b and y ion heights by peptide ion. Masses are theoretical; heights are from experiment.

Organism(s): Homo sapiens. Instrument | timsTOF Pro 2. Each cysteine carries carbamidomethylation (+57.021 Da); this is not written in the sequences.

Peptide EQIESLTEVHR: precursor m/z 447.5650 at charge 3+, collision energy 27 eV
mz[270.648] = 74 [y4++]
mz[312.178] = 40 [y2]
mz[321.172] = 43 [y5++]
mz[411.246] = 69 [y3]
mz[421.230] = 40 [y7++]
mz[485.751] = 52 [y8++]
mz[500.235] = 38 [b4]
mz[540.289] = 46 [y4]
mz[542.293] = 25 [y9++]
mz[641.337] = 100 [y5]
mz[754.421] = 63 [y6]
mz[841.453] = 26 [y7]
mz[970.495] = 31 [y8]

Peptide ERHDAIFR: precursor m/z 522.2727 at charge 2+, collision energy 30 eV
mz[286.151] = 43 [b2]
mz[322.187] = 21 [y2]
mz[435.271] = 16 [y3]
mz[506.309] = 26 [y4]
mz[538.237] = 100 [b4]
mz[609.274] = 37 [b5]
mz[621.336] = 34 [y5]
mz[722.358] = 37 [b6]
mz[758.394] = 28 [y6]
mz[869.426] = 6 [b7]

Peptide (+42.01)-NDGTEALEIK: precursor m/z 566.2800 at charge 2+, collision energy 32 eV
mz[260.197] = 38 [y2]
mz[389.239] = 72 [y3]
mz[430.157] = 35 [b4]
mz[502.324] = 9 [y4]
mz[559.199] = 40 [b5]
mz[573.361] = 100 [y5]
mz[630.237] = 9 [b6]
mz[743.321] = 36 [b7]
mz[872.363] = 35 [b8]
mz[985.447] = 38 [b9]

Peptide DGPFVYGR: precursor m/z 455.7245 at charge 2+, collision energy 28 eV
mz[232.140] = 27 [y2]
mz[270.108] = 22 [b3]
mz[395.204] = 76 [y3]
mz[417.177] = 21 [b4]
mz[494.272] = 100 [y4]
mz[516.245] = 12 [b5]
mz[641.341] = 75 [y5]
mz[736.330] = 6 [b7]
mz[738.393] = 25 [y6]

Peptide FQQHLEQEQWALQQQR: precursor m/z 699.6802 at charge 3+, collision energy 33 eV
mz[276.134] = 16 [b2]
mz[280.151] = 31 [y4++]
mz[303.178] = 37 [y2]
mz[336.693] = 42 [y5++]
mz[392.193] = 26 [b6++]
mz[404.193] = 27 [b3]
mz[431.236] = 40 [y3]
mz[456.222] = 33 [b7++]
mz[465.251] = 27 [y7++]
mz[520.743] = 86 [b8++]
mz[529.281] = 20 [y8++]
mz[541.252] = 14 [b4]
mz[559.295] = 95 [y4]
mz[584.773] = 29 [b9++]
mz[593.802] = 17 [y9++]
mz[654.336] = 22 [b5]
mz[657.831] = 8 [y10++]
mz[672.379] = 100 [y5]
mz[677.812] = 31 [b10++]
mz[713.331] = 32 [b11++]
mz[743.416] = 80 [y6]
mz[769.873] = 9 [b12++]
mz[778.894] = 14 [y12++]
mz[783.378] = 52 [b6]
mz[833.902] = 22 [b13++]
mz[847.424] = 15 [y13++]
mz[911.437] = 21 [b7]
mz[911.453] = 14 [y14++]
mz[929.495] = 27 [y7]
mz[1040.480] = 22 [b8]
mz[1057.554] = 19 [y8]
mz[1168.538] = 7 [b9]

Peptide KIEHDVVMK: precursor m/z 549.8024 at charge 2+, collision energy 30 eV
mz[242.186] = 67 [b2]
mz[278.153] = 100 [y2]
mz[371.229] = 19 [b3]
mz[377.222] = 57 [y3]
mz[476.290] = 20 [y4]
mz[508.288] = 69 [b4]
mz[591.317] = 93 [y5]
mz[623.315] = 81 [b5]
mz[722.383] = 41 [b6]
mz[728.376] = 74 [y6]
mz[821.452] = 66 [b7]
mz[857.419] = 66 [y7]
mz[970.503] = 16 [y8]

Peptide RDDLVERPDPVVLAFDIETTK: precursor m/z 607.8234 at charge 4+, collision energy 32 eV
mz[248.160] = 11 [y2]
mz[349.208] = 24 [y3]
mz[387.162] = 14 [b3]
mz[427.219] = 22 [y7++]
mz[442.733] = 14 [b7++]
mz[478.251] = 31 [y4]
mz[500.246] = 17 [b4]
mz[548.773] = 64 [b9++]
mz[591.335] = 15 [y5]
mz[597.299] = 39 [b10++]
mz[599.315] = 15 [b5]
mz[646.833] = 67 [b11++]
mz[696.367] = 100 [b12++]
mz[706.362] = 32 [y6]
mz[728.357] = 10 [b6]
mz[752.910] = 31 [b13++]
mz[788.428] = 19 [b14++]
mz[853.430] = 37 [y7]
mz[861.962] = 25 [b15++]
mz[919.476] = 10 [b16++]
mz[924.467] = 15 [y8]
mz[1037.551] = 28 [y9]

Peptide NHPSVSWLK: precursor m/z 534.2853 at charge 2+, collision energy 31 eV
mz[252.109] = 100 [b2]
mz[446.276] = 15 [y3]
mz[535.262] = 82 [b5]
mz[632.377] = 15 [y5]
mz[719.409] = 72 [y6]
mz[808.374] = 43 [b7]
mz[816.461] = 32 [y7]
mz[921.458] = 42 [b8]

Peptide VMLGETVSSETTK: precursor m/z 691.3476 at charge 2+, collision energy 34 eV
mz[231.116] = 100 [b2]
mz[344.200] = 34 [b3]
mz[349.208] = 15 [y3]
mz[478.251] = 57 [y4]
mz[565.283] = 93 [y5]
mz[631.312] = 15 [b6]
mz[652.315] = 85 [y6]
mz[751.383] = 46 [y7]
mz[852.431] = 73 [y8]
mz[981.474] = 15 [y9]
mz[1038.495] = 73 [y10]
mz[1151.579] = 34 [y11]
mz[1282.620] = 59 [y12]

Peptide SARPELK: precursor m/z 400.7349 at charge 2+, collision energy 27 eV
mz[260.197] = 51 [y2]
mz[315.178] = 11 [b3]
mz[389.239] = 45 [y3]
mz[412.230] = 53 [b4]
mz[541.273] = 100 [b5]
mz[642.393] = 41 [y5]
mz[654.357] = 65 [b6]
mz[713.430] = 22 [y6]

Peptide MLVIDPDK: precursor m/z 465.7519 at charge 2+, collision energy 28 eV
mz[245.132] = 34 [b2]
mz[344.200] = 57 [b3]
mz[359.193] = 100 [y3]
mz[474.219] = 83 [y4]
mz[587.304] = 34 [y5]
mz[686.372] = 95 [y6]
mz[799.456] = 65 [y7]

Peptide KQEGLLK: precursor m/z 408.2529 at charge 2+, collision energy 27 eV
mz[257.161] = 24 [b2]
mz[260.197] = 15 [y2]
mz[373.281] = 16 [y3]
mz[386.203] = 17 [b3]
mz[430.302] = 36 [y4]
mz[443.225] = 24 [b4]
mz[556.309] = 100 [b5]
mz[559.345] = 51 [y5]
mz[669.393] = 67 [b6]
mz[687.404] = 90 [y6]

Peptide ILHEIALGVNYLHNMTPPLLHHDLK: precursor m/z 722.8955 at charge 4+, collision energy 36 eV
mz[260.197] = 13 [y2]
mz[364.234] = 100 [b3]
mz[493.277] = 56 [b4]
mz[512.283] = 71 [y4]
mz[535.311] = 58 [y9++]
mz[585.835] = 52 [y10++]
mz[606.361] = 46 [b5]
mz[649.342] = 55 [y5]
mz[651.355] = 10 [y11++]
mz[677.398] = 23 [b6]
mz[708.377] = 41 [y12++]
mz[762.426] = 48 [y6]
mz[776.906] = 49 [y13++]
mz[790.482] = 11 [b7]
mz[794.436] = 36 [b14++]
mz[847.504] = 10 [b8]
mz[875.510] = 11 [y7]
mz[946.572] = 21 [b9]
mz[972.562] = 20 [y8]
mz[1050.046] = 39 [y18++]
mz[1064.075] = 14 [b19++]